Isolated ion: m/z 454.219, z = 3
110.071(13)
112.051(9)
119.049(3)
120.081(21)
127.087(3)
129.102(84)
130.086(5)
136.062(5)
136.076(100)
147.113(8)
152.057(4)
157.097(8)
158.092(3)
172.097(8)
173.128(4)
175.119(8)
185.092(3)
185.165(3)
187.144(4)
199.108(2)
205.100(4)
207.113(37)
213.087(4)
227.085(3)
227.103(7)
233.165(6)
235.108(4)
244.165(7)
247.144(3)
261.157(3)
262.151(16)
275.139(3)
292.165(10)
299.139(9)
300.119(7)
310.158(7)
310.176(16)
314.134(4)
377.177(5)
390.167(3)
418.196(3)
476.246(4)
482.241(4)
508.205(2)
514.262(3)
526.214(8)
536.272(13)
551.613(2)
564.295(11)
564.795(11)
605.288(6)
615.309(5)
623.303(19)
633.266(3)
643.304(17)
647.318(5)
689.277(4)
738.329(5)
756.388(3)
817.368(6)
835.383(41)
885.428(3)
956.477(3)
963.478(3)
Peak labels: 129.102 -> y1-18; 130.086 -> y1-17; 136.076 -> Imm-Y; 147.113 -> y1; 157.097 -> int(SP-28); 185.092 -> int(SP); 199.108 -> int(PE-28); 207.113 -> a2; 213.087 -> int(PD); 227.103 -> int(PE); 235.108 -> b2; 292.165 -> y2-18; 300.119 -> int(PDS); 310.176 -> y2; 314.134 -> int(SPE); 390.167 -> int(PEY); 418.196 -> y7^2; 482.241 -> y8^2; 526.214 -> int(PDSPE); 536.272 -> y4; 605.288 -> y5-18; 623.303 -> y5; 689.277 -> int(PDSPEY); 738.329 -> y6; 817.368 -> y7-18; 835.383 -> y7; 963.478 -> y8
Call: AYYKPDSPEYK
Est. probability: 0.99
Competing matches: none
Modifications: none; Chemical formula: C64H89N13O20; Calculated monoisotopic mass: 1359.6347 Da; Matched intensity: 65%; Bonds covered: 8 of 10; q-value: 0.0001; Source protein: Protein polybromo-1 (Pbrm1, Q8BSQ9); Observed mass: 1359.635 Da; Residues whose order the peaks leave open: A1-Y2, P8-E9
Another precursor seems to contribute: VREEEIEVDSR, charge 3, m/z 454.23; its peaks: 175.119 -> y1; 262.151 -> y2; 377.177 -> y3; 476.246 -> y4; 514.262 -> b4; 643.304 -> b5; 756.388 -> b6; 885.428 -> b7

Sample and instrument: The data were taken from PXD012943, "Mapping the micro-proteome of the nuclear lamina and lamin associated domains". This one is from Mus musculus. Proximity labelling (BioID with BioSITe peptide enrichment) in mouse fibroblasts maps proteins at the nuclear lamina and lamin-associated domains (LADs). Cells expressing BirA-m6A-tracer with DD-Dam-LMNB1 were grown with or without shield-1 ligand, and compared with LAP2β-BioID and BirA-m6A-tracer-only controls. The sample was digested using trypsin. The fragmentation method was HCD, and the measurements were made on LTQ Orbitrap.